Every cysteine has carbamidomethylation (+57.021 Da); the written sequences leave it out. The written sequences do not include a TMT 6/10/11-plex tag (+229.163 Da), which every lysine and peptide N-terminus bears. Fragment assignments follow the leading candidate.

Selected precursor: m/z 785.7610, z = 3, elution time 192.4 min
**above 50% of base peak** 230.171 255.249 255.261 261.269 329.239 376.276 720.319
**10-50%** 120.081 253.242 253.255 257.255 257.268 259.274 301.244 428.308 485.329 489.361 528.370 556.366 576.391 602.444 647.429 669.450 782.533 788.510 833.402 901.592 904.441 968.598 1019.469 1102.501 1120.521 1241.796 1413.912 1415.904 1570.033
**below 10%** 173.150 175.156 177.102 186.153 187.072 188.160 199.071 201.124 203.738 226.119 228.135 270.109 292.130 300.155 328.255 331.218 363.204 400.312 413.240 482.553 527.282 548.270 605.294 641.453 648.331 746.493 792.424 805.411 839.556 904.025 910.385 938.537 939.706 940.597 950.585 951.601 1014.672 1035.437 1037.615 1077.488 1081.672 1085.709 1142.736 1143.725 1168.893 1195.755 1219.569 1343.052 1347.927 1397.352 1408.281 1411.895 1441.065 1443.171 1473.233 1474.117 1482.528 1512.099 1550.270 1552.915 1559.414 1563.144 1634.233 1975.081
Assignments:
  120.081 imm F
  230.171 cleaved tag
  292.130 internal-SGF
  300.155 internal-DIA
  331.218 b1
  376.276 y1
  489.361 y2
  548.270 b3
  576.391 y3
  605.294 b4
  647.429 y4
  720.319 b5
  746.493 y5
  805.411 a6
  833.402 b6
  904.441 b7
  950.585 y7
  1019.469 b8
  1037.615 y8
  1102.501 b9-H2O
  1120.521 b9
Ranking:
- TGCGDIADTVVSGFVASLK, probability 99%
Modifications: only the fixed ones
Cleavages seen: 15 of 18
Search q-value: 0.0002
Residues the ladder does not order: G2-C3, G13-F14
Another precursor seems to contribute: VVGAIIGELLK (2+), giving b2 428.308, b3 485.329, b4 556.366, y3 602.444, b5 669.450, b6 782.533, y5 788.510, b7 839.556, y6 901.592, b8 968.598, y7 1014.672, y8 1085.709, y9 1142.736, y10 1241.796

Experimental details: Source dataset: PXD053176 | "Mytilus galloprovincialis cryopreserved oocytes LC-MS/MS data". Biological source: Mytilus galloprovincialis. The sample: material: oocytes; multiplexed conditions: seawater control, DMSO 1.5 M, ethylene glycol 1.5 M, each cryoprotectant with flash freezing or monitored slow freezing; fraction: 7. Proteins were subjected to digestion with trypsin. Mass spectrometer used: LTQ Orbitrap Elite.